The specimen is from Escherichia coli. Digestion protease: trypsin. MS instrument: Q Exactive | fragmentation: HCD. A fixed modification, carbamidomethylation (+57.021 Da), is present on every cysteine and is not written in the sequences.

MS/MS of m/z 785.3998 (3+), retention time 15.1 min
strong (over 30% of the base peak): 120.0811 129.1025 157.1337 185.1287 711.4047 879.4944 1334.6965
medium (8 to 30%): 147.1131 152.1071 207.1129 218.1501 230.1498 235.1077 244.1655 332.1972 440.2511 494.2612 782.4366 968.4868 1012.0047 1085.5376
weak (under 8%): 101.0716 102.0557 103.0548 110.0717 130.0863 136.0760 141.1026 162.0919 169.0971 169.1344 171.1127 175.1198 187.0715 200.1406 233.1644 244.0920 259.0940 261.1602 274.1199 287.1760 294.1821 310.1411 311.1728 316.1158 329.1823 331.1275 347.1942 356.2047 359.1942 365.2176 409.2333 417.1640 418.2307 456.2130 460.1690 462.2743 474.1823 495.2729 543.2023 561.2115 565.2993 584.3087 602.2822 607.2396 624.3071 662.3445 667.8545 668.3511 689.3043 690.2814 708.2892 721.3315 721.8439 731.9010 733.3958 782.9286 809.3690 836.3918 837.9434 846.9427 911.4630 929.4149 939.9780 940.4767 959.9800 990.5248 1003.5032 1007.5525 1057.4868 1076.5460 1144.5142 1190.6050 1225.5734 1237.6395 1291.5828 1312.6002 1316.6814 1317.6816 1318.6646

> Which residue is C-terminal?
Lysine [K].

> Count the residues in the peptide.
Length: 22 residues.

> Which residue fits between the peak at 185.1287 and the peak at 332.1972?
The two peaks differ by 147.0685; this matches phenylalanine (F), residue mass 147.0684.

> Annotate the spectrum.
101.0716 Imm-Q, 102.0557 Imm-E, 120.0811 Imm-F, 129.1025 y1-H2O, 130.0863 y1-NH3, 141.1026 internal PA-CO, 147.1131 y1, 157.1337 a2, 169.0971 internal PA, 185.1287 b2, 187.0715 internal GE, 200.1406 y2-H2O, 207.1129 internal FS-CO, 218.1501 y2, 230.1498 internal TK, 233.1644 internal LF-CO, 235.1077 internal FS, 244.0920 internal GGE, 259.0940 internal EE, 261.1602 internal LF, 294.1821 internal PK[Crotonyl], 316.1158 internal GEE, 329.1823 y3-H2O, 331.1275 internal SGGE, 332.1972 b3, 347.1942 y3, 356.2047 y6^2, 359.1942 internal ETK, 365.2176 internal APK[Crotonyl], 417.1640 internal GEET, 418.2307 y4, 440.2511 y8^2, 456.2130 internal PTEQ, 462.2743 internal PAPK[Crotonyl], 494.2612 internal PK[Crotonyl]AE, 495.2729 y9-H2O^2, 565.2993 internal PK[Crotonyl]AEA, 667.8545 y12^2, 668.3511 y12^2+i, 711.4047 y6, 731.9010 y13^2, 782.4366 y7, 837.9434 y15-H2O^2, 846.9427 y15^2, 879.4944 y8, 911.4630 y16^2, 939.9780 y17^2, 940.4767 y17^2+i, 959.9800 b18-H2O^2, 968.4868 y18^2, 990.5248 y9-NH3, 1007.5525 y9, 1012.0047 y19^2, 1085.5376 y20^2, 1237.6395 y11, 1316.6814 y12-H2O, 1317.6816 y12-NH3, 1334.6965 y12

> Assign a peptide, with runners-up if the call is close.
ALFSGGEETKPTEQPAPK[Crotonyl]AEAK - 90%

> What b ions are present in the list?
b2 and b3.

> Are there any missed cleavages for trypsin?
There are none.

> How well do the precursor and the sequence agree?
The error is -1.1 ppm relative to the theoretical m/z of 785.4007.